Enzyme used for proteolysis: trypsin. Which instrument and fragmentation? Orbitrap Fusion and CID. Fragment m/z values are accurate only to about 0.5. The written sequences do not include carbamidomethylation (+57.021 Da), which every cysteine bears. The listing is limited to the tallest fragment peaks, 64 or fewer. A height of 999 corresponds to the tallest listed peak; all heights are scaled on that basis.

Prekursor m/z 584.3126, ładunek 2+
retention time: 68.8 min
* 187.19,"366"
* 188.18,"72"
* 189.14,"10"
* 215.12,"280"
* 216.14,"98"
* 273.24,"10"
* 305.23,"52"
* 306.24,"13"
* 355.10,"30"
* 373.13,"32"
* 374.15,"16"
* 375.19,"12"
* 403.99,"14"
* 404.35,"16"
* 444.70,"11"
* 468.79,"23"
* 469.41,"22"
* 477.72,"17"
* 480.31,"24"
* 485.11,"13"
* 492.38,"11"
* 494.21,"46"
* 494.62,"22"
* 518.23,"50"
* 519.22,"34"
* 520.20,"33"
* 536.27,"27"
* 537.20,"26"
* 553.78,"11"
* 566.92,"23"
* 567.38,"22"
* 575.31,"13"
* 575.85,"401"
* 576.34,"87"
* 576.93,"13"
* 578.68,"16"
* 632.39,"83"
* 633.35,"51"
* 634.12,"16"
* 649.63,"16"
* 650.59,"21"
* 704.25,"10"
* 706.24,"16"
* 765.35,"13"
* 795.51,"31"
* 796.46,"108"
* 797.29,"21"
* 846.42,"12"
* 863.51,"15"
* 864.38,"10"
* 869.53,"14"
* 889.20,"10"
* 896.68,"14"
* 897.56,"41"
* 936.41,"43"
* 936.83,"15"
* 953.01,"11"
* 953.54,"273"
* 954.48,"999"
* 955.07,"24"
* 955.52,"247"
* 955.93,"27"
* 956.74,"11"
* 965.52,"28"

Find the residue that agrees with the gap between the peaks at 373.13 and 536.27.
Here the gap is 163.14, a match for tyrosine (Y) with its residue mass of 163.06.

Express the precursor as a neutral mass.
In daltons, 1166.611, from (m/z − 1.00728) × 2.

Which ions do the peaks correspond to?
{"y3": 305.23, "y6": 632.39, "y7": 795.51, "y9": 953.54, "b2": 215.12, "b4": 373.13, "b5": 536.27, "b4-18": 355.10, "b5-18": 518.23, "a2": 187.19}

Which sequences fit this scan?
TIGTYIDVTGK
Probability correct: 99%